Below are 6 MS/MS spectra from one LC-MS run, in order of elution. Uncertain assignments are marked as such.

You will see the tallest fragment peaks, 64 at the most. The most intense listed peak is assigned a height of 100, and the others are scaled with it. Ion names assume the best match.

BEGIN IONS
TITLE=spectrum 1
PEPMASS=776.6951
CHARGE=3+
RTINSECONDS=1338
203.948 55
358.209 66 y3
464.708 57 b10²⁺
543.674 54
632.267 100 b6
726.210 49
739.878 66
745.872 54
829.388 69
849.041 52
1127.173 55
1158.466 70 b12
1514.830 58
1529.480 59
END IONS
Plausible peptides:
1. GRSSEDPGAADDPSKEGSAGVPNK (low, 60%)
Neutral mass: 2327.063 Da

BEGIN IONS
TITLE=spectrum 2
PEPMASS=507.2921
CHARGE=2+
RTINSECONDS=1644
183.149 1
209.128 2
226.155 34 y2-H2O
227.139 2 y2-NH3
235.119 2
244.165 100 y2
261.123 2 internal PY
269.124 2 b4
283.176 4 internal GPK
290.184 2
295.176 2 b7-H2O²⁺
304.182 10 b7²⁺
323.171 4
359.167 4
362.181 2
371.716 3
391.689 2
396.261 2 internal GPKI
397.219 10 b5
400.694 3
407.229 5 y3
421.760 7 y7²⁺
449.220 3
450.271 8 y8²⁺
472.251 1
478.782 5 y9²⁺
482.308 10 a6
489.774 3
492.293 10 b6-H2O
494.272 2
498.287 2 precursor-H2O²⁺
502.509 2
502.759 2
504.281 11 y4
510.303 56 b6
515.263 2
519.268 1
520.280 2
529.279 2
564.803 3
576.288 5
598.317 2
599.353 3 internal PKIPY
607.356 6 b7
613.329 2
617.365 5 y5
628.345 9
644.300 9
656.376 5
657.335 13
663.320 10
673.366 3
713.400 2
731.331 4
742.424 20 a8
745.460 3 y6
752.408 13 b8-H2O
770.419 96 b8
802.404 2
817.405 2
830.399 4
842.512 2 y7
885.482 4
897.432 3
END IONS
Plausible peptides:
1. GGGPKIPYPK (high, 99%)
PTMs: none | Theoretical neutral mass: 1012.5706 Da | Neutral mass: 1012.570 Da

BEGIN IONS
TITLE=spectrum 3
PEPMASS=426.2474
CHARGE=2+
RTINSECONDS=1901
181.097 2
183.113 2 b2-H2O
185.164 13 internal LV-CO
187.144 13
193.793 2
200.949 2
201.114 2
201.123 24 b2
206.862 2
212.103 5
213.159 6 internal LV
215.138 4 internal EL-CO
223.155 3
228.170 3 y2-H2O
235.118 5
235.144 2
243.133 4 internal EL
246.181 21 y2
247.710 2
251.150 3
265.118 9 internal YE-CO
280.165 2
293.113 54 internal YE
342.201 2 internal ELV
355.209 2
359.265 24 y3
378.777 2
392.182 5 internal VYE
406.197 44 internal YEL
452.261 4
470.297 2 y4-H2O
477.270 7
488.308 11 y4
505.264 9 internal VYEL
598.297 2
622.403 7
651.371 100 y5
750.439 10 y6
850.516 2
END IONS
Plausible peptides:
1. TVYELVK (high, 99%)
PTMs: none | Theoretical neutral mass: 850.4800 Da | Neutral mass: 850.480 Da

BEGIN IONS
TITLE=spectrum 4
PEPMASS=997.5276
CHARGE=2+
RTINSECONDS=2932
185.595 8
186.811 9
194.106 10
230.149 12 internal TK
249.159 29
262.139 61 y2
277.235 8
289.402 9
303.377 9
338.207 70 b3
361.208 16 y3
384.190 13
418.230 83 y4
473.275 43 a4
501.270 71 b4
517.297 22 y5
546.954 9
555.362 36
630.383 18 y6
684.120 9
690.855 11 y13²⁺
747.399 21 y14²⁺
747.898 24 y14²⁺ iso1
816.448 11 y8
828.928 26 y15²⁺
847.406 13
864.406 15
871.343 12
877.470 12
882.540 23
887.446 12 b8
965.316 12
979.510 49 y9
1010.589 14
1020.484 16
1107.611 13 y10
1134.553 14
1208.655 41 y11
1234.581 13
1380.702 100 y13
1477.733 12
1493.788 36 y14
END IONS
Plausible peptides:
1. (pyro)-QLLYIGDTKYGELVGVDK (high, 99%)
PTMs: cyclisation to pyroglutamate on the N-terminus | Theoretical neutral mass: 1993.0408 Da | Neutral mass: 1993.041 Da

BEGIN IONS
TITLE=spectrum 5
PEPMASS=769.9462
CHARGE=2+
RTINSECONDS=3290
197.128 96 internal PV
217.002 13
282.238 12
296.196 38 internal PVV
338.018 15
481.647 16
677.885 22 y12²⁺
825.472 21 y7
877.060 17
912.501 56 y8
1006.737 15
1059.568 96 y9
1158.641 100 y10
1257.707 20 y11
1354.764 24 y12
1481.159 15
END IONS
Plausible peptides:
1. ALPVVFSYLSTLTK (fairly high, 90%)
PTMs: none | Theoretical neutral mass: 1537.8756 Da | Neutral mass: 1537.878 Da

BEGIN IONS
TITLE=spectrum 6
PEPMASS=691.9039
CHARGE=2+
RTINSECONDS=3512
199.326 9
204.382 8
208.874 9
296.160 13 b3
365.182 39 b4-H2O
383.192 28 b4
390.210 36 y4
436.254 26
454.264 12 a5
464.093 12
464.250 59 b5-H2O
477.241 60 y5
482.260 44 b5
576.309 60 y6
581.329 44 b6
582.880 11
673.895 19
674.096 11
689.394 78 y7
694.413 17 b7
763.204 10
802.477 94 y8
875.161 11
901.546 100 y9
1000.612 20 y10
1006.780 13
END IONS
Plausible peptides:
1. (pyro)-QLASVVLLVSGTGR (high, 99%)
PTMs: cyclisation to pyroglutamate on the N-terminus | Theoretical neutral mass: 1381.7929 Da | Neutral mass: 1381.793 Da

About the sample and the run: The material is from Thermochaetoides thermophila. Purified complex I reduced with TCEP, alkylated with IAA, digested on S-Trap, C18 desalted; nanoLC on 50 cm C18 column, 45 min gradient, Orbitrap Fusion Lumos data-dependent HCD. Sample conditions: material: purified mitochondrial complex I. Proteins were proteolysed with trypsin. For these measurements the instrument was Orbitrap Fusion Lumos and fragmentation was done by HCD.